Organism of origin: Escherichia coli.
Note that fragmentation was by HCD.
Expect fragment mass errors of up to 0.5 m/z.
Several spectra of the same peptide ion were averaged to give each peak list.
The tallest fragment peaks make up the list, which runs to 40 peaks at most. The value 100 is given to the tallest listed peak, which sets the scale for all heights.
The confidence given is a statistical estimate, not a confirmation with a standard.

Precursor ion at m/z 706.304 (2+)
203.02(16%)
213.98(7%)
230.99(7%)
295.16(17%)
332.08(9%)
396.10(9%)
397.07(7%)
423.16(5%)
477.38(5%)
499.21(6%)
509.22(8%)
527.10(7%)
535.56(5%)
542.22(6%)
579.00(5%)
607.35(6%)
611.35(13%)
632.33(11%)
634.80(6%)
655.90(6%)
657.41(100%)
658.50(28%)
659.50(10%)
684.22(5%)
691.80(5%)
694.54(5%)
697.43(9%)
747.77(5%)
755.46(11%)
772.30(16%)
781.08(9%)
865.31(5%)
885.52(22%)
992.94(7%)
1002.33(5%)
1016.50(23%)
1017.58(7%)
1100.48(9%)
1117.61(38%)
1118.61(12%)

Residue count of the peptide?
It contains 12 residues.

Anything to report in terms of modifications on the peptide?
Yes, report oxidation on M1 and oxidation on M2.

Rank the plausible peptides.
M[Oxidation]M[Oxidation]TMLDPANAER
Probability correct: 99%

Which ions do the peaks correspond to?
295.16 b2, 396.10 b3, 499.21 a4, 509.22 b4-H2O, 527.10 b4, 542.22 y5-H2O, 657.41 y6, 658.50 y6 13C, 697.43 parent-H2O++, 755.46 b6 or y7-NH3, 772.30 y7, 885.52 y8, 1016.50 y9, 1017.58 y9 13C, 1100.48 y10-NH3, 1117.61 y10, 1118.61 y10 13C

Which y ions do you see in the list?
y6, y7, y8, y9 and y10.

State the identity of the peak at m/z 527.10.
m/z 527.10: b4, the first 4 residues (MMTM), charge 1+.

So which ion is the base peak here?
m/z 657.41: y6, the last 6 residues (PANAER), charge 1+.

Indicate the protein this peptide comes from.
UPF0304 protein YfbU (yfbU, P0A8W8), residues 17 to 28.